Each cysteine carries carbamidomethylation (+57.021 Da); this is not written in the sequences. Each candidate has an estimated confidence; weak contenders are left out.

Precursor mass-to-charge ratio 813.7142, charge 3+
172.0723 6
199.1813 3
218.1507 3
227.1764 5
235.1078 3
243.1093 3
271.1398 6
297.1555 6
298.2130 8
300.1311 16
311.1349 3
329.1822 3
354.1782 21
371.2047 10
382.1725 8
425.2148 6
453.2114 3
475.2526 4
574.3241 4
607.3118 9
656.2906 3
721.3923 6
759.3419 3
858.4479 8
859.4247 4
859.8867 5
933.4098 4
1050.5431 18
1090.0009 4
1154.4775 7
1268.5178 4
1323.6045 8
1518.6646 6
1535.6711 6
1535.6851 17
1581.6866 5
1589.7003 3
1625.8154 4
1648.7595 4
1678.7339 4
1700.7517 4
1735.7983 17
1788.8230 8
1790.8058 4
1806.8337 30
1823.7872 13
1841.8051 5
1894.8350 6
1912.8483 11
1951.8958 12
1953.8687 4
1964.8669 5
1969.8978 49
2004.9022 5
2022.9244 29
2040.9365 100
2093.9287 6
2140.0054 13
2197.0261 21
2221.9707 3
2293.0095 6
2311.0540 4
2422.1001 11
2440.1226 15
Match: GANGVAYASLPDNAIEHFVEQAK plus a calcium ion in place of two protons (+37.947 Da), site not determined
Match probability: 0.90
Lower-ranked matches: none found
Protein: Pyruvate carboxylase (SMACR_05967, A0A8S8ZUM7) | Position in protein: 618-640 | Measured neutral mass: 2438.121 Da
Identified fragments:
172.0723 6 internal NG
199.1813 3 unknown
218.1507 3 y2
227.1764 5 unknown
235.1078 3 internal AY
243.1093 3 b3
271.1398 6 internal NGV
297.1555 6 unknown
298.2130 8 unknown
300.1311 16 b4
311.1349 3 unknown
329.1822 3 y3-NH3
354.1782 21 unknown
371.2047 10 unknown
382.1725 8 b5-NH3
425.2148 6 unknown
453.2114 3 b6-NH3
475.2526 4 y4
574.3241 4 y5
607.3118 9 unknown
656.2906 3 unknown
721.3923 6 y6
759.3419 3 y13-H2O^2
858.4479 8 y7
859.4247 4 unknown
859.8867 5 b17^2
933.4098 4 b18^2
1050.5431 18 unknown
1090.0009 4 y20-H2O^2
1154.4775 7 b12
1268.5178 4 b13
1323.6045 8 unknown
1518.6646 6 y13-NH3
1535.6711 6 unknown
1535.6851 17 y13
1581.6866 5 b16
1589.7003 3 unknown
1625.8154 4 unknown
1648.7595 4 y14
1678.7339 4 unknown
1700.7517 4 b17-H2O
1735.7983 17 y15
1788.8230 8 y16-H2O
1790.8058 4 unknown
1806.8337 30 y16
1823.7872 13 unknown
1841.8051 5 unknown
1894.8350 6 unknown
1912.8483 11 unknown
1951.8958 12 y17-H2O
1953.8687 4 unknown
1964.8669 5 b19
1969.8978 49 y17
2004.9022 5 unknown
2022.9244 29 y18-H2O
2040.9365 100 y18
2093.9287 6 b20
2140.0054 13 y19
2197.0261 21 y20
2221.9707 3 b21
2293.0095 6 b22
2311.0540 4 y21
2422.1001 11 unknown
2440.1226 15 unknown

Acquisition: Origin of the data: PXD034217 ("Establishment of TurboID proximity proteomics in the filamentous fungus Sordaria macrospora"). Biological source: Sordaria macrospora. Sample details: material: mycelium; medium: Sordaria Westergaard's medium with 50 nM biotin and 40 mg/L arginine; time: 4 days growth; treatment: biotin boost 10 µM, 30 min; extract: biotin affinity purification (Strep-Tactin). Protease: trypsin. Measurements were performed with Q Exactive HF as the instrument. Processing: isotope clusters collapsed and converted to charge 1; other peaks left as measured.